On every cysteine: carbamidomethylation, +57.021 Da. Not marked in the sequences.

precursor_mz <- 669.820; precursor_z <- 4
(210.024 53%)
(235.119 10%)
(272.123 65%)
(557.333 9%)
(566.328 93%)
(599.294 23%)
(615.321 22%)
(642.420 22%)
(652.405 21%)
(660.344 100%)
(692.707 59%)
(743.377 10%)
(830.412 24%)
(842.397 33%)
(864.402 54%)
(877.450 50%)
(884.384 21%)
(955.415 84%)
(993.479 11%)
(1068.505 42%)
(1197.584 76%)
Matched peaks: 599.294 = y11++; 615.321 = b5; 743.377 = b7; 830.412 = b8; 842.397 = y14++; 864.402 = y8; 993.479 = b9; 1197.584 = y11
Proposed peptide: FRVPDAGSYWYHPHVSSSEELGR
Assignment confidence: very likely, 90%
Close rivals: none in contention
Modified residues: none
Formula: C121H170N34O36
Theoretical neutral mass: 2675.2517 Da
Backbone bonds with an ion: 6 of 22
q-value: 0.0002
Protein's organism: Pseudomonas putida
Precursor neutral mass: 2675.251 Da
Residues whose order the peaks leave open: F1-D5, A6-G7, W10-H12, P13-V15, S16-R23

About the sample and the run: Source organism: Pseudomonas putida KT2440. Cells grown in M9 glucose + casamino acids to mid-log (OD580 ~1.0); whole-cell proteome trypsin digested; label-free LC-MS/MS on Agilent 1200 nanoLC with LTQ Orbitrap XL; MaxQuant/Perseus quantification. The sample: strain: PaW85 (KT2440 isogenic); material: whole cells; genotype: wild type; medium: M9 glucose + casamino acids; time: mid-log phase. The digestion used trypsin. Instrument of acquisition: LTQ Orbitrap XL.